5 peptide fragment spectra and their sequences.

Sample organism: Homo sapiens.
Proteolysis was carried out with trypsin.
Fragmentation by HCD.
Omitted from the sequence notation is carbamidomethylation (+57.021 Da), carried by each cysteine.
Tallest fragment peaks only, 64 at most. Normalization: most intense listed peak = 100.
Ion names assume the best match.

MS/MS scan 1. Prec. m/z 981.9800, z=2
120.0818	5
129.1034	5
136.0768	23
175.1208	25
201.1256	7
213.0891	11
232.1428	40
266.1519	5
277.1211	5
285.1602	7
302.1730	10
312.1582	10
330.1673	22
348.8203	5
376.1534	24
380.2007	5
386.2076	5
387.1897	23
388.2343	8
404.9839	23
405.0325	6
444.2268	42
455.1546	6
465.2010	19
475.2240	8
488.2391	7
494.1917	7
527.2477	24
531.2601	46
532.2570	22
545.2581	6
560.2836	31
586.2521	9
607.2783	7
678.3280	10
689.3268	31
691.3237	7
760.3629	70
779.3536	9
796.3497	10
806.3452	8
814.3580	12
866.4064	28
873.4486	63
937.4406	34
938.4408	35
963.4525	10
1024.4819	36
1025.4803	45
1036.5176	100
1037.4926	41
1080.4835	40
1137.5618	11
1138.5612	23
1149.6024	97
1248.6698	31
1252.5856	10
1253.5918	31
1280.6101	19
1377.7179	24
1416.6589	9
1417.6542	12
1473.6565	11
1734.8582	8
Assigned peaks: 136.0768 is immonium Y, 175.1208 is y1, 201.1256 is a2, 388.2343 is y3, 560.2836 is y5, 586.2521 is b6, 689.3268 is y6, 760.3629 is y7, 796.3497 is b8-H2O, 814.3580 is b8, 873.4486 is y8, 1036.5176 is y9, 1149.6024 is y10, 1248.6698 is y11, 1377.7179 is y12, 1734.8582 is y16
Hits:
#1 IN(deam)GDGQEVLYLAEGDNVR (probable, 85%)
#2 INGDGQ(deam)EVLYLAEGDNVR (unlikely, 15%)
Calculated monoisotopic mass: 1961.9330 Da
Bond coverage: 11 of 17
Protein: V-set and immunoglobulin domain-containing protein 8 (VSIG8, P0DPA2)

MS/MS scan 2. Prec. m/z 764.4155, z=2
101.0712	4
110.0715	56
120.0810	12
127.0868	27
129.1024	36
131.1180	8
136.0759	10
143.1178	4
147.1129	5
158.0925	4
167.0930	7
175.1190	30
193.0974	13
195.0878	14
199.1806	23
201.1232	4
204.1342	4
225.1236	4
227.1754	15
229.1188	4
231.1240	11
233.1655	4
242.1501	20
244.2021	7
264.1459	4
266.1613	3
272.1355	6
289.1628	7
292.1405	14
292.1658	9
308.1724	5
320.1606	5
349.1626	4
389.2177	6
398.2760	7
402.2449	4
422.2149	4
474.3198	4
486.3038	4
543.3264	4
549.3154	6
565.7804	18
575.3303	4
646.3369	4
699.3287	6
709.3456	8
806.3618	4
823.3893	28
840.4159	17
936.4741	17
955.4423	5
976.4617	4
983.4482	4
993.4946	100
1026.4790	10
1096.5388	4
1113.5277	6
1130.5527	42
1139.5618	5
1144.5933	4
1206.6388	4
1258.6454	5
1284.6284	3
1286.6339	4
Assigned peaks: 110.0715 is immonium H, 120.0810 is immonium F, 129.1024 is a1, 158.0925 is y1-NH3, 167.0930 is internal-HG-CO, 175.1190 is y1, 195.0878 is internal-HG, 266.1613 is internal-KH, 272.1355 is y2-NH3, 289.1628 is y2, 308.1724 is internal-HGI, 398.2760 is b3, 402.2449 is y3, 422.2149 is internal-HGIN, 549.3154 is y4, 565.7804 is y9++, 575.3303 is b5-NH3, 709.3456 is y5, 806.3618 is y6-NH3, 823.3893 is y6, 936.4741 is y7, 976.4617 is y8-NH3, 993.4946 is y8, 1113.5277 is y9-NH3, 1130.5527 is y9, 1258.6454 is y10
Hits:
#1 (carb)-ILKHGINCFINR (confident, 99%)
Calculated monoisotopic mass: 1526.8140 Da
Bond coverage: 10 of 11
Protein: T-complex protein 1 subunit beta (CCT2, P78371)

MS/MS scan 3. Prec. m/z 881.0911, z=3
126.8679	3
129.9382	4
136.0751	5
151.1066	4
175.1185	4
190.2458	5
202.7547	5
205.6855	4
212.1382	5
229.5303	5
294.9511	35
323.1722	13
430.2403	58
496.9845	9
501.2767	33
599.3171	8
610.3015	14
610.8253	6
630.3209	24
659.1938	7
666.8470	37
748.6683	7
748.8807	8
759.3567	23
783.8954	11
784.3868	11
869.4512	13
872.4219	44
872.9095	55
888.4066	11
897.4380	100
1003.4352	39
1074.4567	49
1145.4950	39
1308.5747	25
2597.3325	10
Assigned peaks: 136.0751 is immonium Y, 175.1185 is y1, 323.1722 is internal-QPP, 430.2403 is y4, 501.2767 is y5, 599.3171 is internal-PPQLY, 610.3015 is b11++, 630.3209 is y6, 666.8470 is b12++, 759.3567 is y7, 783.8954 is b14++, 869.4512 is a8, 872.4219 is y16++, 888.4066 is y8, 897.4380 is b8, 1003.4352 is y9, 1074.4567 is y10, 1145.4950 is y11, 1308.5747 is y12
Hits:
#1 IRGPEESQPPQLYAADEEEAPGTR isolated at M+1 (probable, 90%)
Calculated monoisotopic mass: 2639.2463 Da
Bond coverage: 12 of 23
Protein: Exosome complex component MTR3 (EXOSC6, Q5RKV6)

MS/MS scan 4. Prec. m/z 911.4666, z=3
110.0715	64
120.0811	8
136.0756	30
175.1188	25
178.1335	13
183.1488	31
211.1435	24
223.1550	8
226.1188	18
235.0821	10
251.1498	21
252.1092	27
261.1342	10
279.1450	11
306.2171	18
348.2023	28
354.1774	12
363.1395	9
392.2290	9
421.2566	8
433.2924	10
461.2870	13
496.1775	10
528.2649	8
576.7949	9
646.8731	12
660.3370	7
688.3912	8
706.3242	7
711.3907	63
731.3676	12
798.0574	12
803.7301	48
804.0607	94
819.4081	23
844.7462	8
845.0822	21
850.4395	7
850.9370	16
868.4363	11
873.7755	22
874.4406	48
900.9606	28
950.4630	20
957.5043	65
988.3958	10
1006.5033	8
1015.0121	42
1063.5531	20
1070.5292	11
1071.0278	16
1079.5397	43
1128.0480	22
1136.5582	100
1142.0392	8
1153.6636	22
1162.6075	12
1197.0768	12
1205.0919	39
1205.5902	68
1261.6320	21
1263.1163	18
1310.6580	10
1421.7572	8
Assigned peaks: 110.0715 is immonium H, 120.0811 is immonium F, 136.0756 is immonium Y, 175.1188 is y1, 183.1488 is a2, 211.1435 is b2, 223.1550 is internal-IH-CO, 251.1498 is internal-IH, 252.1092 is internal-HN, 306.2171 is b3-H2O, 348.2023 is internal-PIH, 421.2566 is y3, 433.2924 is a4, 461.2870 is b4, 496.1775 is internal-HNED, 646.8731 is y10++, 688.3912 is y5-NH3, 711.3907 is y11++, 803.7301 is y19+++, 804.0607 is y19+++ iso1, 819.4081 is b7, 850.4395 is y13++, 873.7755 is y21+++, 874.4406 is b15-H2O++, 900.9606 is y14++, 950.4630 is y7-NH3, 957.5043 is y15++, 1006.5033 is y16-NH3++, 1015.0121 is y16++, 1063.5531 is y8-NH3, 1070.5292 is y17-H2O++, 1071.0278 is y17-NH3++, 1079.5397 is y17++, 1128.0480 is y18-NH3++, 1136.5582 is y18++, 1205.0919 is y19++, 1205.5902 is y19++ iso1, 1261.6320 is y20++
Hits:
#1 IPIHNEDITYDELVLMMQRVFR (confident, 99%)
Calculated monoisotopic mass: 2731.3826 Da
Bond coverage: 13 of 21
Protein: Protein TFG (TFG, Q92734)

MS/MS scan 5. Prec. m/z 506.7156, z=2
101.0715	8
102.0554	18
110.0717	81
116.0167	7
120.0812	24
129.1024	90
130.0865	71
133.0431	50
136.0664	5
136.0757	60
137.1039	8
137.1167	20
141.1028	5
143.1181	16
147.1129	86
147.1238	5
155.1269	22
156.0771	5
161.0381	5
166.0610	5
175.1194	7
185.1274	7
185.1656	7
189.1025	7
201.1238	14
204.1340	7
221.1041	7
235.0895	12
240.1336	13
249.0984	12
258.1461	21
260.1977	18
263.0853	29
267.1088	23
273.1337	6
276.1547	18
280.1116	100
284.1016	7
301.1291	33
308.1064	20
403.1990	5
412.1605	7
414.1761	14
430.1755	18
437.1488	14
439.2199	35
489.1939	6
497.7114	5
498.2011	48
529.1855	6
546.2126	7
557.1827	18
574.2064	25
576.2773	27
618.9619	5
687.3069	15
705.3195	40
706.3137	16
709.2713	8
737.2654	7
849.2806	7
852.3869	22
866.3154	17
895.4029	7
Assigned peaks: 102.0554 is immonium E, 110.0717 is immonium H, 120.0812 is immonium F, 129.1024 is y1-H2O, 130.0865 is y1-NH3, 133.0431 is a1, 136.0757 is immonium Y, 147.1129 is y1, 249.0984 is internal-EH-H2O, 258.1461 is y2-H2O, 267.1088 is internal-EH, 273.1337 is internal-HY-CO, 276.1547 is y2, 280.1116 is a2, 301.1291 is internal-HY, 308.1064 is b2, 414.1761 is internal-FEH, 437.1488 is b3, 439.2199 is y3, 497.7114 is precursor-H2O++, 498.2011 is precursor-NH3++, 546.2126 is a4, 574.2064 is b4, 576.2773 is y4, 687.3069 is y5-H2O, 705.3195 is y5, 709.2713 is a5, 737.2654 is b5, 852.3869 is y6, 866.3154 is b6
Hits:
#1 CFEHYEK (confident, 99%)
Calculated monoisotopic mass: 1011.4120 Da
Bond coverage: 6 of 6
Protein: Platelet-activating factor receptor (PTAFR, P25105)